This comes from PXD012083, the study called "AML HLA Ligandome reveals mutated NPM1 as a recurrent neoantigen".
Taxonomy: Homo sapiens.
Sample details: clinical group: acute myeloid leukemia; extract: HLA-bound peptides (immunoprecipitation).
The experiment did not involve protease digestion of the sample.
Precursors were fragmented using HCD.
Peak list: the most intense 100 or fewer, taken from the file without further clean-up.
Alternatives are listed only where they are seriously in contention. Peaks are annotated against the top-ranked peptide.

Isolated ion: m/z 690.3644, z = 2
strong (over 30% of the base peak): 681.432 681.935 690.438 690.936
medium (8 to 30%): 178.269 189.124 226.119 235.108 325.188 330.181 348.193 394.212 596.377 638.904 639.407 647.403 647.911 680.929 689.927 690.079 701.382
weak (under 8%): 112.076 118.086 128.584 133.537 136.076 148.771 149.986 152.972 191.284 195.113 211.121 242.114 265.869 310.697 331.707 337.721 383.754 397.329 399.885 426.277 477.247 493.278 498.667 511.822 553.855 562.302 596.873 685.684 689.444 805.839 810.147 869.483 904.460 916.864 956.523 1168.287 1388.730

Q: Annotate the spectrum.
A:
ion	m/z
y1 +V	118.09
y2 +A	189.12
y7	701.38
y9 +PA	869.48
b2 +FS	235.11
b3 +I	348.19
b8	904.46
b3-H2O	330.18
Y immonium	136.08

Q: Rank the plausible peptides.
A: FSIYPAPQVSTAV
Probability: 0.99
Other possibilities: none

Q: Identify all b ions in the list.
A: b2, b3 and b8.